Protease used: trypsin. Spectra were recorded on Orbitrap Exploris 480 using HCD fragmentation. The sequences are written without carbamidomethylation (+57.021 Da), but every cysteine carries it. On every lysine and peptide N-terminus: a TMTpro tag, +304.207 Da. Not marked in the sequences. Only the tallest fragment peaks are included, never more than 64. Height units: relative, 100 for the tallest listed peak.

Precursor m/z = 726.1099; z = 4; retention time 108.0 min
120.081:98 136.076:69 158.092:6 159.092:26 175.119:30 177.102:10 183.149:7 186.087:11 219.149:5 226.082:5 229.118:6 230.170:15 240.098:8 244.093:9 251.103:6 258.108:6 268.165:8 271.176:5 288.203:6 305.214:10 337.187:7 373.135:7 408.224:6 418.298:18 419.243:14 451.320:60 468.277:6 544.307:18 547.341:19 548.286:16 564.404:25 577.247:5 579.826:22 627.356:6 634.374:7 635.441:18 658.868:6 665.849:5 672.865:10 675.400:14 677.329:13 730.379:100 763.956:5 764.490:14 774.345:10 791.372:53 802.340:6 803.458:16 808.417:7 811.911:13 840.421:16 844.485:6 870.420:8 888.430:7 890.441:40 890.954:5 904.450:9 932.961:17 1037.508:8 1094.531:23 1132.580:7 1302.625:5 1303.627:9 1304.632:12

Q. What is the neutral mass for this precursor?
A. Neutral mass: 2900.410 Da; formula: (m/z − 1.00728) × 4.

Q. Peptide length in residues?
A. 22 amino acid residues.

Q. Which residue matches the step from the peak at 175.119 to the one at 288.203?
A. The spacing of 113.084 matches leucine or isoleucine (L/I), whose residue mass is 113.084.

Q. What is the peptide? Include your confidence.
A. {"TLDRAPEAWDYGQGFVNEEMIR": 0.98}

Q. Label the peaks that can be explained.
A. 120.081 = immonium F; 136.076 = immonium Y; 158.092 = y1-17; 159.092 = immonium W; 175.119 = y1; 186.087 = int GQ; 226.082 = int NE-18; 229.118 = int LD; 244.093 = int NE; 271.176 = y2-17; 288.203 = y2; 305.214 = cleaved tag; 373.135 = int NEE; 419.243 = y3; 544.307 = b7(2+); 548.286 = y4; 579.826 = b8(2+); 634.374 = b3; 672.865 = b9(2+); 677.329 = y5; 730.379 = b10(2+); 774.345 = y6-17; 791.372 = y6; 811.911 = b11(2+); 840.421 = b12(2+); 844.485 = b5-17; 890.441 = y7; 904.450 = b13(2+); 932.961 = b14(2+); 1037.508 = y8; 1094.531 = y9

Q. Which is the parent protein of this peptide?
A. NADH-cytochrome b5 reductase 3 (CYB5R3, P00387), residues 238 to 259.